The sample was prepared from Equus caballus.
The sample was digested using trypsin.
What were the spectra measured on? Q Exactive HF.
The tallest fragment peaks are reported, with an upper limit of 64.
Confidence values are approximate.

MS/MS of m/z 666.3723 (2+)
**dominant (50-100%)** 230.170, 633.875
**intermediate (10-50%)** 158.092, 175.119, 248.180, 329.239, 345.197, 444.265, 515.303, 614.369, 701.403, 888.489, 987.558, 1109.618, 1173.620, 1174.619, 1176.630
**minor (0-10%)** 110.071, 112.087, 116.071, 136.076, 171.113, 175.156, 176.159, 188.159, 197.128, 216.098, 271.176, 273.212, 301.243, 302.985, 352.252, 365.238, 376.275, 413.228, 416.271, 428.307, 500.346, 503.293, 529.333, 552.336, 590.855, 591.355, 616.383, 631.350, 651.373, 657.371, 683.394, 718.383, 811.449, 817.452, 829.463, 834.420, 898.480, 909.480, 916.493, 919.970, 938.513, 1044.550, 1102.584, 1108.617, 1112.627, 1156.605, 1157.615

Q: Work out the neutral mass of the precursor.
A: 1330.730 Da, obtained as 2 × (m/z − 1.00728).

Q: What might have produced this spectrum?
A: (tmt)-DVAVSQSQLR
Estimated confidence: very strong
Alternatives: none found

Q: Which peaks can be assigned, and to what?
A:
Imm-R-NH3	112.087
y1-NH3	158.092
y1	175.119
intact tag	230.170
y2-NH3	271.176
b1	345.197
a2	416.271
b2	444.265
y4	503.293
b3	515.303
b4	614.369
y5	631.350
precursor-H2O^2	657.371
b5-H2O	683.394
b5	701.403
y6	718.383
b6-H2O	811.449
y7	817.452
b6	829.463
y8	888.489
b7-H2O	898.480
b7	916.493
y9	987.558
b8	1044.550

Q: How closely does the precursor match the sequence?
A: Theoretical m/z 666.3777; mass error -8.0 ppm.

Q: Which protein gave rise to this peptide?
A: 5'-nucleotidase, cytosolic IA (NT5C1A, A0A9L0S8Q7), residues 195 to 204.

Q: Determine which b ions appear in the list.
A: b1, b2, b3, b4, b5, b6, b7 and b8.